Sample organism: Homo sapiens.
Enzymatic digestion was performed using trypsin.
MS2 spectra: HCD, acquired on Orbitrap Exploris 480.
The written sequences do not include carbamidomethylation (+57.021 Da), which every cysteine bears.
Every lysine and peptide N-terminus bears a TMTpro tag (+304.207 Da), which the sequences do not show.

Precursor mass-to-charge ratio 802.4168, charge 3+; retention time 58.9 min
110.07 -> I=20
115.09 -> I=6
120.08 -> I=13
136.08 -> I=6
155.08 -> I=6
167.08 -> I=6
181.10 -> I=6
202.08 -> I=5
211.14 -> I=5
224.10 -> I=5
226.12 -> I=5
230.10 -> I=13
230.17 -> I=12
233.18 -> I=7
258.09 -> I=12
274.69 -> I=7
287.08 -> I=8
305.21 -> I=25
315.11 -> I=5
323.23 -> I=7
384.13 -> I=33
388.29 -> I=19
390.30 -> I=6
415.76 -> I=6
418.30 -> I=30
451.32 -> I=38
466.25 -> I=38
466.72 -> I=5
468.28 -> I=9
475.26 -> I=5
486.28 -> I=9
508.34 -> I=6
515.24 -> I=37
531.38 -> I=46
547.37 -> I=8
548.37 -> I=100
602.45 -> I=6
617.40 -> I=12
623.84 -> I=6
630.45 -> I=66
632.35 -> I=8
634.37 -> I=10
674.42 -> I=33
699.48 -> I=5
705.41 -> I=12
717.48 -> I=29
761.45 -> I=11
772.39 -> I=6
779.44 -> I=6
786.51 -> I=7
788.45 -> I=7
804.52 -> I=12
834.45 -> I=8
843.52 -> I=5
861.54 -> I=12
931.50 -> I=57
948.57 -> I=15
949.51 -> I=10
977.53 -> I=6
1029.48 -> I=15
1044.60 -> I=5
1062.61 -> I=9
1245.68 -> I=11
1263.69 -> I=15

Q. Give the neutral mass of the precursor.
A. That works out to 2404.229 Da: (m/z − 1.00728) × 3.

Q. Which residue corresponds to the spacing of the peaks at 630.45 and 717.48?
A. Observed 87.03, residue mass 87.03, matched to serine (S).

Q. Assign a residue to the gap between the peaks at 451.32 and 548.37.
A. Spacing 97.05 -> proline (P), residue mass 97.05.

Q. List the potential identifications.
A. LLVSSGSNNSLPCGS[Phospho]PK
Match probability: 99%
Could also be: none close

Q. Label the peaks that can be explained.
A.
202.08 → internal SN
211.14 → internal LP
230.10 → internal PC-CO
258.09 → internal PC
274.69 → y2 2+
305.21 → whole tag
315.11 → internal PCG
390.30 → a1
418.30 → b1
451.32 → y1
466.25 → y6-H3PO4 2+
466.72 → y5 2+
515.24 → y6 2+
531.38 → b2
548.37 → y2
602.45 → a3
617.40 → y3-H3PO4
630.45 → b3
674.42 → y4-H3PO4
699.48 → b4-H2O
717.48 → b4
772.39 → y4
786.51 → b5-H2O
804.52 → b5
834.45 → y5-H3PO4
843.52 → b6-H2O
861.54 → b6
931.50 → y6-H3PO4
948.57 → b7
1029.48 → y6
1044.60 → b8-H2O
1062.61 → b8
1245.68 → b10-H2O
1263.69 → b10